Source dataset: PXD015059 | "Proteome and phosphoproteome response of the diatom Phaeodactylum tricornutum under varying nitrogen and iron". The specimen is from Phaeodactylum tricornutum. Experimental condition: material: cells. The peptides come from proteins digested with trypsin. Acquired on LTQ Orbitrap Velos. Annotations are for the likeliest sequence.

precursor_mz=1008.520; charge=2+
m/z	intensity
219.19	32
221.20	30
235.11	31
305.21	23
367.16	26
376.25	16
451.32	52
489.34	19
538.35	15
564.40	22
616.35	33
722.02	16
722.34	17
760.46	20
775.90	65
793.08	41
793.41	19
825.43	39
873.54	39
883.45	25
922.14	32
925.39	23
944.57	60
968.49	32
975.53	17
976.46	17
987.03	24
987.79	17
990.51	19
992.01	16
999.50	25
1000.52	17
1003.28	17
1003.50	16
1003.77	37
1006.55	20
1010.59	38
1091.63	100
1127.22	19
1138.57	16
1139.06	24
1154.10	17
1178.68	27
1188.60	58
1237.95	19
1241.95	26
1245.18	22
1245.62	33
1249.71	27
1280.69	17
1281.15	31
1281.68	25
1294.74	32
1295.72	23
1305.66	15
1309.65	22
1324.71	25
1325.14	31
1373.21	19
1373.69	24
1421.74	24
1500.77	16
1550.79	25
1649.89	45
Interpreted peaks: 305.21 is intact tag; 367.16 is y4; 376.25 is b1; 489.34 is b2; 760.46 is b5; 873.54 is b6; 925.39 is y10; 944.57 is b7; 999.50 is prec-18^2+; 1091.63 is b8; 1178.68 is b9; 1249.71 is b10; 1421.74 is b12; 1550.79 is b13; 1649.89 is b14
Possible peptides:
- (+304.21)-AIGDVLAFSAGDEVSFGG, probability 99%
Elemental formula: C83[13C]7H138N21[15N]O30 | Bond coverage: 11 of 17 | Organism: Phaeodactylum tricornutum | Residues the ladder does not order: G3-V5, G11-D12, S15-G18